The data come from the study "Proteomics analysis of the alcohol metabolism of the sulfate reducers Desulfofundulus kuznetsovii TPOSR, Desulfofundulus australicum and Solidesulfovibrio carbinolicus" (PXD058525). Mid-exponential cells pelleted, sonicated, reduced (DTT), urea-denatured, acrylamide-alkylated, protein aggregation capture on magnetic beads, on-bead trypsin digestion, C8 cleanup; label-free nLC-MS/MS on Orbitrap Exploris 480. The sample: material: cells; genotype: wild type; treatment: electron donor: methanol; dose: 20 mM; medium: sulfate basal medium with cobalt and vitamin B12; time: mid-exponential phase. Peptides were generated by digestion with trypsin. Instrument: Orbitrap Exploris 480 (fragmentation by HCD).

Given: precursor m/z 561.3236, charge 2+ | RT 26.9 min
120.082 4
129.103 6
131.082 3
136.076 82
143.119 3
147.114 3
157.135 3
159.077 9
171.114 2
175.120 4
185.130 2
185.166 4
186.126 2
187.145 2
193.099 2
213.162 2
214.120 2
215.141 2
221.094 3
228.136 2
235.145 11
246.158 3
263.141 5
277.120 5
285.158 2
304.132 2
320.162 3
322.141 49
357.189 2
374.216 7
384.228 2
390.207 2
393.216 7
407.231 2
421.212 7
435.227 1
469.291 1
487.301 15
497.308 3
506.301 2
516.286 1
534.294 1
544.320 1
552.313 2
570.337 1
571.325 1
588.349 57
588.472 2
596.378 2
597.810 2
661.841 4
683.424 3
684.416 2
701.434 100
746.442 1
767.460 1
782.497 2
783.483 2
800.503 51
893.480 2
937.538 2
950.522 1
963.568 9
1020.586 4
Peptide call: TGYVLTLQAR
P(correct): 0.99
Modifications: none
Mass error: +7.7 ppm
Intensity explained: 88%
Bond coverage: 9 of 9
Order not shown by the fragments: none
Assignments: {"131.082": "a2", "136.076": "imm(Y)", "159.077": "b2", "175.120": "y1", "185.166": "VL-28 internal", "187.145": "LT-28 internal", "193.099": "GY-28 internal", "213.162": "VL internal", "215.141": "LT internal", "221.094": "GY internal", "235.145": "YV-28 internal", "246.158": "y2", "263.141": "YV internal", "304.132": "b3-18", "320.162": "GYV internal", "322.141": "b3", "357.189": "y3-17", "374.216": "y3", "393.216": "a4", "421.212": "b4", "469.291": "y4-18", "487.301": "y4", "506.301": "a5", "516.286": "b5-18", "534.294": "b5", "552.313": "prec-18^2", "570.337": "y5-18", "571.325": "y5-17", "588.349": "y5", "683.424": "y6-18", "701.434": "y6", "782.497": "y7-18", "783.483": "y7-17", "800.503": "y7", "963.568": "y8", "1020.586": "y9"}